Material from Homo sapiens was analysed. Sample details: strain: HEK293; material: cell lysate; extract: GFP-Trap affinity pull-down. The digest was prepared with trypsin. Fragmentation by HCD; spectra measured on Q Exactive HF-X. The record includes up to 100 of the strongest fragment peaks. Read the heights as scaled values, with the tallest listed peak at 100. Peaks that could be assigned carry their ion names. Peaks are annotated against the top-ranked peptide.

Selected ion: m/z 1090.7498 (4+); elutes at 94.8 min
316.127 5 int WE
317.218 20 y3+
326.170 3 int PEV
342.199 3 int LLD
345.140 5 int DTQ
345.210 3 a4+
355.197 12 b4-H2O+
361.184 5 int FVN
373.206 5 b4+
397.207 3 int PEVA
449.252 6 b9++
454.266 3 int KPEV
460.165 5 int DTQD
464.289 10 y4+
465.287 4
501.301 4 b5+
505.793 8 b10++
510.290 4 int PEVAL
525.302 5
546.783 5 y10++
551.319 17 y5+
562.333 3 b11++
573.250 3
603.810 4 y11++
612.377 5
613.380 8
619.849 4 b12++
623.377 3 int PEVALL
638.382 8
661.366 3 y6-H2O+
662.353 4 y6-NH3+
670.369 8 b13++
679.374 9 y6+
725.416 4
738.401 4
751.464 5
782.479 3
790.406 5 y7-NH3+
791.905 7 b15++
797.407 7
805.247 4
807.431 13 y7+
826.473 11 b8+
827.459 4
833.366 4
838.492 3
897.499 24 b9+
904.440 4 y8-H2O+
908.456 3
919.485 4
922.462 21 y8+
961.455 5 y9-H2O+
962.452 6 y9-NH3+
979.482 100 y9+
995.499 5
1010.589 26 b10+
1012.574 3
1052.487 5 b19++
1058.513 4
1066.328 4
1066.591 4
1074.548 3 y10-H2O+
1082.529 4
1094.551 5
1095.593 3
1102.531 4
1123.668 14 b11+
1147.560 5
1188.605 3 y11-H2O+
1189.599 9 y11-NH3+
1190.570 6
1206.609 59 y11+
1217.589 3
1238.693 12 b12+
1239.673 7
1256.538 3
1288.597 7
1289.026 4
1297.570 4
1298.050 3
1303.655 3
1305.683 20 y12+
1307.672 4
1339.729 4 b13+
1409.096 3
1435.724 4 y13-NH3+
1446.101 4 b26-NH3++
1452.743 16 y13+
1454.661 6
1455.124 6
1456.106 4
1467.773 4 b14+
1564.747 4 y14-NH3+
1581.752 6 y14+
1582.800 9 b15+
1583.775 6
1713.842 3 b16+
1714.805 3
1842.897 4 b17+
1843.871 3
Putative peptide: TASIKPEVALLDTQDMENM[Oxidation]SDDDGWEFVNLGDQQSFGIK
P(correct): 90%
Alternative assignments: TASIKPEVALLDTQDM[Oxidation]ENMSDDDGWEFVNLGDQQSFGIK, probability 10%
Chemical formula: C187H287N47O69S2; Monoisotopic mass: 4358.9835 Da; Mass error: -3.1 ppm; Protein: Importin-5 (IPO5, O00410); Protein positions: 633-671; Organism: Homo sapiens; Precursor neutral mass: 4358.970 Da; Residues the ladder does not order: T1-I4, P6-V8, N18-M19, S20-W25, G37-K39